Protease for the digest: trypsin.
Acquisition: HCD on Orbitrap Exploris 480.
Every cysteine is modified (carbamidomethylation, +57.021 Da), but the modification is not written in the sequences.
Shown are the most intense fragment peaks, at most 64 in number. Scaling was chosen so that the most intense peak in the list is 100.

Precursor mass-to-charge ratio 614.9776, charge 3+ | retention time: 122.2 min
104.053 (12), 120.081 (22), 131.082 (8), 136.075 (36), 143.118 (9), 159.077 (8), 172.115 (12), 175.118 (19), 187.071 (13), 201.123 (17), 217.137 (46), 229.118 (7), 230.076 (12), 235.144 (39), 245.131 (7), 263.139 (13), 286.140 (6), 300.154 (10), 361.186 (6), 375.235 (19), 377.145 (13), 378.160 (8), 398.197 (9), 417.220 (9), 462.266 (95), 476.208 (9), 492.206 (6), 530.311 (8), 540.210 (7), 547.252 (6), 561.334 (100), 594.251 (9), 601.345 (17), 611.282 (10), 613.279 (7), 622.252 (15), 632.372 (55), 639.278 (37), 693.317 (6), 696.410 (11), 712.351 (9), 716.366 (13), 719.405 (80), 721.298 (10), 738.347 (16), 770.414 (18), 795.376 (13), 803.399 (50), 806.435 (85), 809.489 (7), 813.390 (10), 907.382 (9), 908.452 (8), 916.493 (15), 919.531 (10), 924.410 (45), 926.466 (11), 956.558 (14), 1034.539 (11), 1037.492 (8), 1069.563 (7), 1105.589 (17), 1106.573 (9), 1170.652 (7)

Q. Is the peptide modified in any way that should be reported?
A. No, nothing to report.

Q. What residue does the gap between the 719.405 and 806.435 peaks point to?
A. The separation is 87.030, consistent with serine (S) at residue mass 87.032.

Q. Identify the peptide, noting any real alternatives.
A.
1. VYDNFVADLSSAVSSIR: 99%

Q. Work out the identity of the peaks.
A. 561.334 [y5+] | 462.266 [y4+] | 806.435 [y8+] | 719.405 [y7+] | 632.372 [y6+] | 924.410 [b8+] | 235.144 [a2+] | 639.278 [b5+] | 136.075 [immonium Y] | 120.081 [immonium F] | 175.118 [y1+] | 375.235 [y3+] | 1105.589 [y11+] | 201.123 [LS internal] | 738.347 [b6+] | 622.252 [b5-NH3+] | 187.071 [AD internal] | 263.139 [b2+] | 377.145 [DNF internal] | 230.076 [DN internal] | 1034.539 [y10+] | 300.154 [ADL internal] | 611.282 [a5+] | 907.382 [b8-NH3+] | 131.082 [SA-CO internal] | 1037.492 [b9+] | 159.077 [SA internal] | 229.118 [DL internal] | 245.131 [b2-H2O+] | 540.210 [YDNF internal] | 492.206 [b4+] | 286.140 [VAD internal] | 361.186 [NFV internal]

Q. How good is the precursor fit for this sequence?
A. Taking 614.9793 as the calculated m/z, the error equals -2.7 ppm.

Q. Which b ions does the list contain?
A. b2, b4, b5, b6, b8 and b9.

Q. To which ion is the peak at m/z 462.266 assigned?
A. That peak, m/z 462.266, is y4+: the last 4 residues (SSIR), charge 1+.

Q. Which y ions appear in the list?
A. y1, y3, y4, y5, y6, y7, y8, y10 and y11.